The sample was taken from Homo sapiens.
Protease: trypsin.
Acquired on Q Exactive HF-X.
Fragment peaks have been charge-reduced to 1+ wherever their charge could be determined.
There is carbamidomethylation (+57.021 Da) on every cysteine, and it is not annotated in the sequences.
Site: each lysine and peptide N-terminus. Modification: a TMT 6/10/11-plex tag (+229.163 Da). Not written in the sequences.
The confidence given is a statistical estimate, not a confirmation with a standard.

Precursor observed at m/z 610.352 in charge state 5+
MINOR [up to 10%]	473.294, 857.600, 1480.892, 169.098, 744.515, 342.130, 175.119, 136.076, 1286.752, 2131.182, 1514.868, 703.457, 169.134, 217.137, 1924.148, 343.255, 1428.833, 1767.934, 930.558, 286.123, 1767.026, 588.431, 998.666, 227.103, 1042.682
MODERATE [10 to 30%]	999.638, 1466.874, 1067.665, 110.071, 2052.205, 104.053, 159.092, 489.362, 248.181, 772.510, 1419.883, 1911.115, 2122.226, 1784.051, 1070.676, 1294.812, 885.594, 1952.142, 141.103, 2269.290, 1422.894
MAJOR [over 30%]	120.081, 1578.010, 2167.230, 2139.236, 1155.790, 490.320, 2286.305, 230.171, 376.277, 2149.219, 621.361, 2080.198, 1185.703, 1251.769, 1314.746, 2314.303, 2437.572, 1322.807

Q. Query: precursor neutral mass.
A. 3046.724 Da; that is (m/z − 1.00728) times 5.

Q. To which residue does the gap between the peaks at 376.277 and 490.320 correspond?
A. The two peaks differ by 114.043; this matches asparagine (N), residue mass 114.043.

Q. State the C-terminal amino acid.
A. K, lysine.

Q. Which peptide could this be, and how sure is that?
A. KGQLNADEISLRPAQSFLMNK [confident]

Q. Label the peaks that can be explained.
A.
mz,ion
376.28,y1
490.32,y2
621.36,y3
772.51,b3
885.59,b4
999.64,b5
1070.68,b6
1185.70,b7
1314.75,b8
1514.87,b10
1784.05,b12
1952.14,b14
2080.20,b15
2167.23,b16
2314.30,b17
473.29,y2-NH3
1767.03,b12-NH3
2149.22,b16-H2O
744.52,a3
857.60,a4
1042.68,a6
1286.75,a8
1924.15,a14
2052.21,a15
2139.24,a16
2286.31,a17
141.10,PA-CO internal
169.10,PA internal
104.05,immonium M
120.08,immonium F
230.17,cleaved tag

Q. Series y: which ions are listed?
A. y1, y2 and y3.

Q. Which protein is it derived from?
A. Eukaryotic translation initiation factor 4 gamma 2 (EIF4G2, P78344), residues 464 to 484.